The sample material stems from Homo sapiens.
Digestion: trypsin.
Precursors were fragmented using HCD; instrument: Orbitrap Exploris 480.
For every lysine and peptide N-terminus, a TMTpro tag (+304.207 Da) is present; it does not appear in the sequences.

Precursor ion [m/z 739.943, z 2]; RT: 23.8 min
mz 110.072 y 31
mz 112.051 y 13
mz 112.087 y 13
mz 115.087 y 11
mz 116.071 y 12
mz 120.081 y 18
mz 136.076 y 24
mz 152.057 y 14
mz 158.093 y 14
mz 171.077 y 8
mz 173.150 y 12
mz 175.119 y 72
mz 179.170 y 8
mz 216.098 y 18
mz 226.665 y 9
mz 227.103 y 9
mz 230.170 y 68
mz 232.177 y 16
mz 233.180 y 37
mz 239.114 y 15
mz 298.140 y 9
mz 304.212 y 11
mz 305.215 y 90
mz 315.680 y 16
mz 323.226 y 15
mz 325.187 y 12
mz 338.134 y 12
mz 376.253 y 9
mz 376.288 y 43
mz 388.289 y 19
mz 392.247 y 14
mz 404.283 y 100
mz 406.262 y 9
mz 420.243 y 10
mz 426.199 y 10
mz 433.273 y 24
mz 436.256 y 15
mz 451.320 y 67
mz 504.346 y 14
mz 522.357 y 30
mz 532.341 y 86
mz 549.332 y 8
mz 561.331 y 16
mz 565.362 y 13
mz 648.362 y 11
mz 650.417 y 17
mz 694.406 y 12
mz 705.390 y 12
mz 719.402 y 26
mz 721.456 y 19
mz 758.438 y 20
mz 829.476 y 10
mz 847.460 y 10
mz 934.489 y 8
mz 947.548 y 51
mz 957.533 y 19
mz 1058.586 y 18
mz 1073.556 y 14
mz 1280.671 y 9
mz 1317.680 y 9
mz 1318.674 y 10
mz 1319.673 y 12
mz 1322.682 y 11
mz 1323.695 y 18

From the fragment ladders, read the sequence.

The precursor appears at m/z 739.943 with charge 2+; its neutral mass is 1477.871 Da.

Take water plus a proton (19.018) as the start and read the y series from the C-terminus:
y1 451.320: +432.302 = K(+304.21)
y2 522.357: +71.037 = A
y3 650.417: +128.060 = Q
y4 721.456: +71.039 = A
y6 947.548: +226.092 = a gap, perhaps E + P
Final y -> MH+: 531.33 = a gap, perhaps A + R, or L/I + N, or Q + V, after taking off the terminal +304.21

Series: b; read from: N-terminus; start: a proton (1.007):
b1 404.283: +403.276 = V with the terminal +304.21
b2 532.341: +128.058 = Q
b4 758.438: +226.097 = a gap, perhaps E + P
b5 829.476: +71.038 = A
b6 957.533: +128.057 = Q
What remains between the final b ion and the whole peptide (MH+, less water)? 503.34 = a gap, perhaps A + K(+304.21)

Combined: VQ<gap 226.097>AQAK. These steps give only the mass of each gap.

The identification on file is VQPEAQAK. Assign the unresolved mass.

The gap of 226.097 is PE, calculated 226.095.
Total: 1477.875 Da calculated, 1477.871 Da from the precursor.

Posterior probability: 99%
Interpreted peaks:
298.140 → int PEA
305.215 → whole tag
376.288 → a(1)
404.283 → b(1)
426.199 → int QPEA
451.320 → y(1)
504.346 → a(2)
522.357 → y(2)
532.341 → b(2)
650.417 → y(3)
721.456 → y(4)
758.438 → b(4)
829.476 → b(5)
947.548 → y(6)
957.533 → b(6)
1058.586 → y(7)-NH3